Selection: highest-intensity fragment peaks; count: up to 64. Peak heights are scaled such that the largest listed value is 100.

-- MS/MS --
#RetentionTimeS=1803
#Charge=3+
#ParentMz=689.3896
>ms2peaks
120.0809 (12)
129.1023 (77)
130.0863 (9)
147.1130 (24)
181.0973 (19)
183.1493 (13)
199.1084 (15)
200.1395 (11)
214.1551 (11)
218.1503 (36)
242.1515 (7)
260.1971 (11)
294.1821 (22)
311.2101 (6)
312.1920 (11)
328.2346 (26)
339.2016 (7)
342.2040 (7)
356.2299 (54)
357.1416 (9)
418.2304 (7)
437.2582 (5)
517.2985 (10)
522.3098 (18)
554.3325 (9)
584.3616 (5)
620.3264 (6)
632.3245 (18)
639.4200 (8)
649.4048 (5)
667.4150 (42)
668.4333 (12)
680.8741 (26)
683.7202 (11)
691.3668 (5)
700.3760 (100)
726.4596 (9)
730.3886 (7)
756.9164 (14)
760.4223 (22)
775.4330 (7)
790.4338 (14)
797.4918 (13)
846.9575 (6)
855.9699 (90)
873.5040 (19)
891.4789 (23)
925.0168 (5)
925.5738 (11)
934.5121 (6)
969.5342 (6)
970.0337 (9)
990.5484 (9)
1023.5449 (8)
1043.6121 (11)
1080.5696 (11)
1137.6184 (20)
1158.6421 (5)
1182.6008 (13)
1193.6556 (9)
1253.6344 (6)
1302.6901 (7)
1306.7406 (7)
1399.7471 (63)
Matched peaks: 147.11 y1, 218.15 y2, 418.23 y4, 517.30 y5, 632.32 y6, 760.42 y7, 873.50 y8, 437.26 y8++, 1043.61 y10, 522.31 y10++, 1158.64 y11, 1302.69 y13, 1399.75 y14, 700.38 y14++, 756.92 y15++, 855.97 y17++, 969.53 y20++, 200.14 b2, 356.23 b4, 554.33 b6, 667.42 b7, 1023.54 b11, 1080.57 b12, 1193.66 b13, 1306.74 b14, 775.43 b16++, 925.02 b19++, 129.10 y1-H2O, 130.09 y1-NH3, 691.37 y14-H2O++, 846.96 y17-H2O++, 120.08 b3-H2O++, 339.20 b4-NH3, 649.40 b7-H2O, 328.23 a4, 639.42 a7, 683.72 p-NH3+++, 181.10 internal PT-H2O, 199.11 internal PT, 294.18 internal PTI-H2O, 312.19 internal PTI, 357.14 internal PGSD, 970.03 y20++ 13C
Best match: KAGVPTIPGSDGLLKDVAEAK
ID confidence: 0.99
Other possibilities: none close
Chemical formula: C91H156N24O30
Theoretical neutral mass: 2065.1419 Da
Cleavages seen: 16 of 20
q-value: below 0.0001
Protein's organism: Cellulophaga lytica
Precursor neutral mass: 2065.147 Da

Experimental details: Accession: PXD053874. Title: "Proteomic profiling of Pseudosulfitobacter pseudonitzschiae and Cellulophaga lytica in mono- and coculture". Species listed for the study: Cellulophaga lytica and Pseudosulfitobacter pseudonitzschiae. Experimental condition: material: cells from agar colonies; medium: RMAR agar (1.2% agar). Enzyme used for proteolysis: trypsin. MS instrument: Orbitrap Exploris 480 | fragmentation: HCD.